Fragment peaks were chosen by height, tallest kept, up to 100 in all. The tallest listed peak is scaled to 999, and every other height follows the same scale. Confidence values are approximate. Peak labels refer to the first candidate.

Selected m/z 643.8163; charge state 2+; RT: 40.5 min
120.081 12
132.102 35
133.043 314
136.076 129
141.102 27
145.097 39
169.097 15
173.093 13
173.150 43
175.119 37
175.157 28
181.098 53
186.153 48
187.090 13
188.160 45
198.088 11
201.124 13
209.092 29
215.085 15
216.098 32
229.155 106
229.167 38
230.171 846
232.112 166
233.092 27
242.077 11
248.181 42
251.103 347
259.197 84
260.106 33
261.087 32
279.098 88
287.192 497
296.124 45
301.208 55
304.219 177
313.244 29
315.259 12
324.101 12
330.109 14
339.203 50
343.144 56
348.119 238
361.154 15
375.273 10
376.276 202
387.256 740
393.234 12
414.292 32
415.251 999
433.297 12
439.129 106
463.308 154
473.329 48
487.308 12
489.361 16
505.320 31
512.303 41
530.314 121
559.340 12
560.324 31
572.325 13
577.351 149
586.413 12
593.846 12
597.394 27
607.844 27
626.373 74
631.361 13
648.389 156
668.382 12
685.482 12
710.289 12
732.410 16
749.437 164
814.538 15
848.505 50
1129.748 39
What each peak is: 376.276 -> y1 +K(tmt), 463.308 -> y2 +S, 577.351 -> y3 +N, 648.389 -> y4 +A, 749.437 -> y5 +T, 848.505 -> y6 +V, 279.098 -> b2 +DY, 439.129 -> b3 +C(cam), 710.289 -> b6 +VTA, 559.340 -> y3-H2O, 560.324 -> y3-NH3, 631.361 -> y4-NH3, 732.410 -> y5-NH3, 261.087 -> b2-H2O, 251.103 -> a2, 343.144 -> internal C(cam)VT-H2O, 361.154 -> internal C(cam)VT, 133.043 -> C(cam) immonium, 136.076 -> Y immonium, 230.171 -> intact tag
Sequence: DYC(cam)VTANSK(tmt)
Confidence in the match: 99%
Modifications: carbamidomethylation on C3 and a TMT 6/10/11-plex tag on K9
Elemental formula: C51[13C]4H88N13[15N]O19S
Calculated monoisotopic mass: 1285.6175 Da
Share of listed intensity explained: 39%
Protein: L-lactate dehydrogenase A chain (Ldha, P06151)
Residues: 82-90
Taxon: Mus musculus

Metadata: The sample was obtained from Mus musculus. The peptides come from proteins digested with trypsin. Instrument for these spectra: Q Exactive HF.